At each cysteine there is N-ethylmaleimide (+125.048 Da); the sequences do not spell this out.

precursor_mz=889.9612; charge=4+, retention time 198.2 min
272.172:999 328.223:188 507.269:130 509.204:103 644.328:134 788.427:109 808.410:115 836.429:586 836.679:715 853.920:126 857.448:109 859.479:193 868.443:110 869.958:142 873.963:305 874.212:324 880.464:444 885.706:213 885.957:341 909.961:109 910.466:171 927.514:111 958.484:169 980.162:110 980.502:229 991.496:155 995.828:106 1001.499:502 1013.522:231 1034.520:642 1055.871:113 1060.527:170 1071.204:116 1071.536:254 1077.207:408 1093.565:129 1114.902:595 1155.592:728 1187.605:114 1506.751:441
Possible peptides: {"TLLQVEDIERLQHYLSLKQSEM(+15.99)ELHQFGR": "90%"}
Modifications: oxidation on M22
Elemental formula: C156H250N44O49S
Precursor error: +0.4 ppm
Cleavages seen: 9 of 28
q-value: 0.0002
Neutral mass: 3555.816 Da
Order not shown by the fragments: T1-L2, D7-H13, L15-L24, Q26-R29
Fragment annotation:
836.679 → y27^4 M+1
1034.520 → y25^3
1114.902 → y27^3
836.429 → y27^4
1001.499 → y24^3
1077.207 → y26^3
885.957 → p-NH3^4 M+1
874.212 → p-CH4SO^4 M+1
873.963 → p-CH4SO^4
885.706 → p-NH3^4
328.223 → b3
910.466 → y15^2 M+1
958.484 → y23^3
991.496 → y16^2
869.958 → b14^2
644.328 → y5
507.269 → y4
868.443 → y7-H2O
909.961 → y15^2
788.427 → b13^2

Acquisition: Organism: Drosophila melanogaster. The sample: strain: S2R+; material: cells; genotype: control knockdown (lacZ dsRNA). Proteolytic enzyme: trypsin. Instrument: Q Exactive Plus, HCD.